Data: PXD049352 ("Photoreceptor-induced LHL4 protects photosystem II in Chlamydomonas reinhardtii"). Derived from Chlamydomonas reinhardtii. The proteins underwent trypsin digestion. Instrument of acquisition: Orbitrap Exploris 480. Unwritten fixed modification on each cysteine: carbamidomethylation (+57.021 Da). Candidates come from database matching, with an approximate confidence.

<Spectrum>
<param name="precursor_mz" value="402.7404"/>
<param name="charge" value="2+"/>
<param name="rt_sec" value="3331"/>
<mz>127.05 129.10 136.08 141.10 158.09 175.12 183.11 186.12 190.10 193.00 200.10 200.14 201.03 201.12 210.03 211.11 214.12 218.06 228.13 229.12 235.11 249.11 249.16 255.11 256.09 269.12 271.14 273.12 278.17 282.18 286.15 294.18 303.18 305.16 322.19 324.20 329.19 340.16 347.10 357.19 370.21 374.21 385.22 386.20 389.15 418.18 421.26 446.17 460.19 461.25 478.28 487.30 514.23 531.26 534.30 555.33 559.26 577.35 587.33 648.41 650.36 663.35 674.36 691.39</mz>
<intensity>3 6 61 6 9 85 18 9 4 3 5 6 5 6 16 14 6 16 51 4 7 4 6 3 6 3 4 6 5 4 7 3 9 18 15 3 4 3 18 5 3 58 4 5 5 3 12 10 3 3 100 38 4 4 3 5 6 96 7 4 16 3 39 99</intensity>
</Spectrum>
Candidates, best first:
1. INVGVFR - almost certain
Elemental formula: C37H61N11O9
Calculated monoisotopic mass: 803.4654 Da
Error: +1.1 ppm
Explained intensity: 57%
Cleavages seen: 6 of 6
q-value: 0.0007
Protein's organism: Chlamydomonas reinhardtii
Neutral mass: 803.466 Da
What each peak is: 175.12: y1; 322.19: y2; 421.26: y3; 478.28: y4; 577.35: y5; 691.39: y6; 228.13: b2; 158.09: y1-NH3; 305.16: y2-NH3; 461.25: y4-NH3; 674.36: y6-NH3; 211.11: b2-NH3; 200.14: a2; 186.12: int(NV-CO); 214.12: int(NV); 271.14: int(NVG); 370.21: int(NVGV)
Likely also present: GCEVLYIAQR/3 at m/z 403.54, with 218.06: b2; 303.18: y2; 347.10: b3; 374.21: y3; 446.17: b4; 487.30: y4; 559.26: b5; 650.36: y5